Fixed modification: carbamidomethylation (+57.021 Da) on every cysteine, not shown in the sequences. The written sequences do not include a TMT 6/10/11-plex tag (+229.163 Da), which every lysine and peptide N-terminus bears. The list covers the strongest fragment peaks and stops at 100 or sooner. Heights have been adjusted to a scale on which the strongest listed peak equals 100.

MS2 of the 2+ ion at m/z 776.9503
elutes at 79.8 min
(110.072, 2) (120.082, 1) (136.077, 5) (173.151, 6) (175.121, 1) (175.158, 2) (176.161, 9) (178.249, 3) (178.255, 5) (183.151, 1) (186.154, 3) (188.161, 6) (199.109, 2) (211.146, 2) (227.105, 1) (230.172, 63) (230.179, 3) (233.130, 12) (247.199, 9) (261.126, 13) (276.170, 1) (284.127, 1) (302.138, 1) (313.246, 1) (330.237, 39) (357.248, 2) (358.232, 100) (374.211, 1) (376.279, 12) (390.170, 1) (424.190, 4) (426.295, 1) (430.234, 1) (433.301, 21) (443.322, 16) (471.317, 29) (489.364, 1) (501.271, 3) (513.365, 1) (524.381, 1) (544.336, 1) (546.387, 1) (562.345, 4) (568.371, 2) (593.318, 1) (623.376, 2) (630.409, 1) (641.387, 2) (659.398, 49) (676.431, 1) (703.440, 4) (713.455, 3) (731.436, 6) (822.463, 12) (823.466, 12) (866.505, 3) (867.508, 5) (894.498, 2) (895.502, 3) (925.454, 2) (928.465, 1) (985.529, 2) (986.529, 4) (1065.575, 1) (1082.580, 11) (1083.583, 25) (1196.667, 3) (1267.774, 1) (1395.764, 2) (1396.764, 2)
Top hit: QIPYYPEGK
Estimated probability: 99%
Precursor mass error: +10.2 ppm; Matched intensity: 78%; Bonds covered: 8 of 8; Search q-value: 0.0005; Taxon: Desulfitobacterium hafniense; Measured neutral mass: 1551.886 Da
Fragment matches: 376.279 y1 +K; 433.301 y2 +G; 562.345 y3 +E; 659.398 y4 +P; 822.463 y5 +Y; 985.529 y6 +Y; 1082.580 y7 +P; 358.232 b1 +Q; 471.317 b2 +I; 568.371 b3 +P; 731.436 b4 +Y; 894.498 b5 +Y; 544.336 y3-H2O; 641.387 y4-H2O; 330.237 a1; 443.322 a2; 703.440 a4; 866.505 a5; 183.151 internal IP-CO; 199.109 internal PE-CO; 211.146 internal IP; 227.105 internal PE; 233.130 internal PY-CO; 261.126 internal PY; 284.127 internal PEG; 374.211 internal IPY; 390.170 internal YPE; 424.190 internal PYY; 136.077 immonium Y; 230.172 whole tag; 823.466 y5 iso1

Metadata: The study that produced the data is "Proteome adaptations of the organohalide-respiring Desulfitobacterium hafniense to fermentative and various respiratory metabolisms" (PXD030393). The analysed material came from Desulfitobacterium hafniense DCB-2. Recorded for this sample: strain: DCB-2; material: cells; extract: OFF-Gel peptide fraction; fraction: 07. Protease for the digest: trypsin. The peptide ions were fragmented by HCD; the mass spectrometer was Orbitrap Fusion Lumos.